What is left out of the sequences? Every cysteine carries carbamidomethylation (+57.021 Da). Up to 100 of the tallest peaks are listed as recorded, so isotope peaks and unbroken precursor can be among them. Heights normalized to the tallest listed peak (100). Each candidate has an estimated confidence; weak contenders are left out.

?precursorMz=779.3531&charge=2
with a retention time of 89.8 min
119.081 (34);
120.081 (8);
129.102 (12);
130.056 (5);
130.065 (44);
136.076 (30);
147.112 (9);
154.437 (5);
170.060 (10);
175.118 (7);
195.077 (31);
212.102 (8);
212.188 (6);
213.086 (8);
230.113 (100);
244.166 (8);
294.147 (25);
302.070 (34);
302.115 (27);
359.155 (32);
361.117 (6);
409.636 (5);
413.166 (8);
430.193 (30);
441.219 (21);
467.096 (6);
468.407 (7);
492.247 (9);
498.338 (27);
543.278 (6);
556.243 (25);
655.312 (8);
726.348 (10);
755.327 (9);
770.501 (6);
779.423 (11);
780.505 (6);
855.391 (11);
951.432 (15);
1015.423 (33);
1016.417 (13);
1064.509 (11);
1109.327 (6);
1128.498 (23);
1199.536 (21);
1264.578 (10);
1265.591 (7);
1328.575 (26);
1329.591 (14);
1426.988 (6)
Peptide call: TQEALCEAVDFM[+15.9949]K
Posterior probability: 0.99
Elemental formula: C65H104N16O24S2
Theoretical neutral mass: 1556.6851 Da
Mass error: +4.2 ppm
Matched intensity: 57%
Protein: Alanine racemase (BSQ49_02545, A0A3Q8CJT3)
Protein's organism: Liquorilactobacillus hordei
Residues the ladder does not order: T1-Q2
Peak identities:
120.08: imm. F
129.10: y1-H2O
147.11: y1
212.10: b2-H2O
213.09: b2-NH3
230.11: b2
294.15: y2
359.16: b3
361.12: int. CEA
413.17: b4-NH3
430.19: b4
441.22: y3
492.25: y4-CH4SO
543.28: b5
556.24: y4
655.31: y5
726.35: y6
855.39: y7
1015.42: y8
1016.42: y8 isotope
1064.51: y9-CH4SO
1128.50: y9
1199.54: y10
1264.58: y11-CH4SO
1265.59: y11-CH4SO isotope
1328.58: y11

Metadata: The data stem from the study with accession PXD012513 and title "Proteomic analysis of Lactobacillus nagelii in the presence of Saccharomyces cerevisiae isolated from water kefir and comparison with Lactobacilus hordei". Sample conditions: organism: Liquorilactobacillus hordei; strain: TMW 1.1822; material: whole culture cells; treatment: none (single culture); time: 10 hour; medium: water kefir medium. Proteins were digested with trypsin. The instrument in this experiment was Q Exactive HF; ions were fragmented by HCD.